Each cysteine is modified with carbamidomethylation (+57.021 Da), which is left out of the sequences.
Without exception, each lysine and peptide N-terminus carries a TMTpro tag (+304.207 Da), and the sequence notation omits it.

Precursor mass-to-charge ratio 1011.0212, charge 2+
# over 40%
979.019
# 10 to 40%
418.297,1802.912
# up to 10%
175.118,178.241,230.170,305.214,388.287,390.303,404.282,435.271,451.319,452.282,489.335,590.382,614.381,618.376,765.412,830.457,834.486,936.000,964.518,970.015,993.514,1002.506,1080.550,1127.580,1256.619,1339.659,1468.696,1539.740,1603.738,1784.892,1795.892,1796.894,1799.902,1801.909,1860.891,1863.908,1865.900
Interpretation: IAEM[+15.9949]EYSGANSIFLR
Estimated probability: 99%
Chemical formula: C83[13C]7H142N20[15N]2O28S
Calculated monoisotopic mass: 2020.0260 Da
Mass error: +0.9 ppm
Matched intensity: 69%
Bonds covered: 8 of 14
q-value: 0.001
Species: Homo sapiens
Neutral mass: 2020.028 Da
Residues the ladder does not order: S7-I12, F13-L14
Assignments: 175.118 = y1 | 305.214 = cleaved tag | 390.303 = a1 | 418.297 = b1 | 435.271 = y3 | 489.335 = b2 | 590.382 = a3 | 618.376 = b3 | 765.412 = b4 | 830.457 = b5-CH4SO | 964.518 = y9 | 979.019 = p-CH4SO 2+ | 993.514 = b6-CH4SO | 1002.506 = p-NH3 2+ | 1080.550 = b7-CH4SO | 1127.580 = y10 | 1256.619 = y11 | 1339.659 = y12-CH4SO | 1468.696 = y13-CH4SO | 1539.740 = y14-CH4SO | 1603.738 = y14

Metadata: Source species: Homo sapiens. Cell pellets lysed in NP-40 buffer with protease and phosphatase inhibitors; 50 µg protein trypsin-digested, TMTpro labelled, fractionated, and analysed on an Orbitrap Fusion Lumos with MS2 acquisition. Conditions of this sample: strain: GSC456; material: glioblastoma stem cells; health: glioblastoma; fraction: 04. The digestion used trypsin. Data were collected with HCD fragmentation on Orbitrap Fusion Lumos.